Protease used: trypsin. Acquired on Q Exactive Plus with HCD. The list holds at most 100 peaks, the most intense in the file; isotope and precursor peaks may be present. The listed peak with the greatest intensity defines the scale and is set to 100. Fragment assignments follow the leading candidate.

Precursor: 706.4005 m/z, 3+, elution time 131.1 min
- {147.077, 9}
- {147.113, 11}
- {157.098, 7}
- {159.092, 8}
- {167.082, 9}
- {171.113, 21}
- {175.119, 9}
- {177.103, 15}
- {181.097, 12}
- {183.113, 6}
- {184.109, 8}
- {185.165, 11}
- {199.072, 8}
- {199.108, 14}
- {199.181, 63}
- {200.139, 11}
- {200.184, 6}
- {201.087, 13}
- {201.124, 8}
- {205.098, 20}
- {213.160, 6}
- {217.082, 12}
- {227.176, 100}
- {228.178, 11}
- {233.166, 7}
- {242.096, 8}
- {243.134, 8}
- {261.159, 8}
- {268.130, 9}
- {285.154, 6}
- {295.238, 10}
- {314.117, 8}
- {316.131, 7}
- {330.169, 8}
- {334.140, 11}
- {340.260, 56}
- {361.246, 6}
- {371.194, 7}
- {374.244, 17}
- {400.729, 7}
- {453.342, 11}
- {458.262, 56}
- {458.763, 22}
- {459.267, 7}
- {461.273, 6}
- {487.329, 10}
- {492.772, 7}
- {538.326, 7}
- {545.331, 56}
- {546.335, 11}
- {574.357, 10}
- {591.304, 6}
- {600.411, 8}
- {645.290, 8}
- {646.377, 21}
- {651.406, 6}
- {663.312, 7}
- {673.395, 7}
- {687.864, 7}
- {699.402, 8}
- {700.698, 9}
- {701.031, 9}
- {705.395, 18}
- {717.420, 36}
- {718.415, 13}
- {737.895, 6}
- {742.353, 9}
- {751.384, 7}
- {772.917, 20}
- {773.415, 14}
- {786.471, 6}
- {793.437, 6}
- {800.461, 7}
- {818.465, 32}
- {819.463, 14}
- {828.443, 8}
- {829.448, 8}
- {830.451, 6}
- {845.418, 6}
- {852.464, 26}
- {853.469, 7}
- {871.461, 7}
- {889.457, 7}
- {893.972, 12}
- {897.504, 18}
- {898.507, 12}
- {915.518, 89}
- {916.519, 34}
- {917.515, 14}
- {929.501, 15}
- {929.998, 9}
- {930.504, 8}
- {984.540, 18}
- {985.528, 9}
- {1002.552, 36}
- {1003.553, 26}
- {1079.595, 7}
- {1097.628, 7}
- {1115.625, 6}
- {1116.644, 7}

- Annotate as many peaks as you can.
  147.113 y1, 361.246 y3, 545.331 y5, 646.377 y6, 717.420 y7, 818.465 y8, 915.518 y9, 458.262 y9++, 889.457 y17++, 227.176 b2, 340.260 b3, 453.342 b4, 600.411 b5, 786.471 b7, 1002.552 b9, 1115.625 b10, 699.402 y7-H2O, 800.461 y8-H2O, 400.729 y8-H2O++, 897.504 y9-H2O, 985.528 y10-NH3, 492.772 y10-H2O++, 984.540 b9-H2O, 1097.628 b10-H2O, 199.181 a2, 171.113 int. PT-CO, 177.103 int. FG-CO, 181.097 int. PT-H2O, 183.113 int. LS-H2O, 199.072 int. ES-H2O, 199.108 int. PT, 201.124 int. LS, 205.098 int. FG, 217.082 int. ES, 233.166 int. LF-CO, 243.134 int. EL, 261.159 int. LF, 316.131 int. FGE-H2O, 330.169 int. SEL, 334.140 int. FGE, 371.194 int. PTAT, 374.244 int. LLF, 487.329 int. LLLF, 200.184 a2 13C, 228.178 b2 13C, 458.763 y9++ 13C, 459.267 y9++ 13C2, 546.335 y5 13C, 819.463 y8 13C, 898.507 y9-H2O 13C, 916.519 y9 13C, 917.515 y9 13C2, 1003.553 b9 13C

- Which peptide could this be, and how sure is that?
  ILLLFGESELSPTATPSTLK, confident

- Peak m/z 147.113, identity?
  m/z 147.113 represents y1, namely the last residue (K), charge 1+.